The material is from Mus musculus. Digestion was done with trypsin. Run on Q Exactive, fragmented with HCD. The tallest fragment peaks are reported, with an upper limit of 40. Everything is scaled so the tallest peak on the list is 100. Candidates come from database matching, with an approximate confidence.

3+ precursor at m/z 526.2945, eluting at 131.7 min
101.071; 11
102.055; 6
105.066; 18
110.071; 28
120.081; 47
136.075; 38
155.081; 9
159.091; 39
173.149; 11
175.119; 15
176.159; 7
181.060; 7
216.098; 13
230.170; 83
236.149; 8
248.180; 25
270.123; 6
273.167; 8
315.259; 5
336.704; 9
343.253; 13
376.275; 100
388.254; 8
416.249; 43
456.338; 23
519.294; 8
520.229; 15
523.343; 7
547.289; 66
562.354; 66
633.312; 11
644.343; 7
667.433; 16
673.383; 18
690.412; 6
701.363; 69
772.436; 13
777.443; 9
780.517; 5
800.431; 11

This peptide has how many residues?
9 residues long.

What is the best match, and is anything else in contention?
[TMT6plex]-WMPGVSQWK[TMT6plex] (99%)

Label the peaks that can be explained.
376.275 y1 | 562.354 y2 | 690.412 y3 | 777.443 y4 | 416.249 b1 | 547.289 b2 | 644.343 b3 | 701.363 b4 | 800.431 b5 | 273.167 y2-NH3(2+) | 673.383 y3-NH3 | 388.254 a1 | 519.294 a2 | 772.436 a5 | 155.081 int. PG | 216.098 int. SQ | 101.071 imm. Q | 159.091 imm. W | 230.170 cleaved tag

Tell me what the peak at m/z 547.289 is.
It is b2 at m/z 547.289: the first 2 residues (WM), charge 1+.

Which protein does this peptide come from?
RNA cytosine C(5)-methyltransferase NSUN2 (Nsun2, Q1HFZ0), residues 357 to 365.